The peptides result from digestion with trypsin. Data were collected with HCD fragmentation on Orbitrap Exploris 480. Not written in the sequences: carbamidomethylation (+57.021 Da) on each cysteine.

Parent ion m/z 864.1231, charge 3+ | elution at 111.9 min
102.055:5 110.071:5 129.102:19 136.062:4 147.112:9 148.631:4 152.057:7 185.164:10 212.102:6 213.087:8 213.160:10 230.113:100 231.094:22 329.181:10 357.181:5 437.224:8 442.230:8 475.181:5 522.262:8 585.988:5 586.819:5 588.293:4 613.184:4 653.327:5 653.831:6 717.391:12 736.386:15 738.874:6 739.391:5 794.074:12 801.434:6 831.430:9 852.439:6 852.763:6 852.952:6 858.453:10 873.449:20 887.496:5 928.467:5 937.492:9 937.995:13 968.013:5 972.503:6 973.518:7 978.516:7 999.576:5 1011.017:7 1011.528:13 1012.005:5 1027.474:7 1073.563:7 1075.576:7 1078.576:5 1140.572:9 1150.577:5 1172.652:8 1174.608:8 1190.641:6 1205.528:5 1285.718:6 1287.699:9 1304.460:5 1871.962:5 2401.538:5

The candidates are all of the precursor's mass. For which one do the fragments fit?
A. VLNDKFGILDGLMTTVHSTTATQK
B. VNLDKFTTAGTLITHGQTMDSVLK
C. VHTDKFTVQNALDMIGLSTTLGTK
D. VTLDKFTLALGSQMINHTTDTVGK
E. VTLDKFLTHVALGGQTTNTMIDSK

A, VLNDKFGILDGLMTTVHSTTATQK.

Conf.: 99%
Identified fragments:
110.071	imm(H)
129.102	y_1-18
147.112	y_1
185.164	a_2
213.160	b_2
437.224	y_8^2+
442.230	b_4
586.819	b_11^2+
653.327	y_12^2+
653.831	y_12^2+ isotope
717.391	b_6
736.386	y_7
852.439	y_16^2+
858.453	parent-17^3+
873.449	y_8
887.496	b_8
928.467	y_18-18^2+
937.492	y_18^2+
937.995	y_18^2+ isotope
972.503	y_9
1011.017	y_19^2+
1073.563	y_10
1172.652	b_11
1174.608	y_11
1285.718	b_12